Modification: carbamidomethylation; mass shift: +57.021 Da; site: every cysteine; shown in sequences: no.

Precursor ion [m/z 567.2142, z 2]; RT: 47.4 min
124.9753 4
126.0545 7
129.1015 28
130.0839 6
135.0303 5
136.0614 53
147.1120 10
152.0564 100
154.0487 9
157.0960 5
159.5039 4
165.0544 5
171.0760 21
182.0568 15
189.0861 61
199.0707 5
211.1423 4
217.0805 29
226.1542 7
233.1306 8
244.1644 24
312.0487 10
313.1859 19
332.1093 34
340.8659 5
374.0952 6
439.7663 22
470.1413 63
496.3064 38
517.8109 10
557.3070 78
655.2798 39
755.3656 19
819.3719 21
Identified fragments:
* 147.11 = y1
* 244.16 = y2
* 655.28 = y5
* 217.08 = b2
* 332.11 = b3
* 129.10 = y1-18
* 130.08 = y1-17
* 226.15 = y2-18
* 313.19 = y3-98
* 557.31 = y5-98
* 819.37 = y7-98
* 199.07 = b2-18
* 189.09 = a2
Putative peptide: SEDM[+15.9949]PFS[+79.9663]PK (very strong, 99%)
PTMs: oxidation on M4 and phosphorylation on S7
Molecular formula: C45H69N10O20PS
Theoretical neutral mass: 1132.4148 Da
Precursor mass error: -0.8 ppm
Intensity explained: 47%
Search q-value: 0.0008
Source protein: TP53-binding protein 1 (TP53BP1, Q12888)
Protein positions: 259-267
Residues whose order the peaks leave open: S1-E2, P5-S7

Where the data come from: The sample is from Homo sapiens. Digestion: trypsin. Instrument: Q Exactive Plus.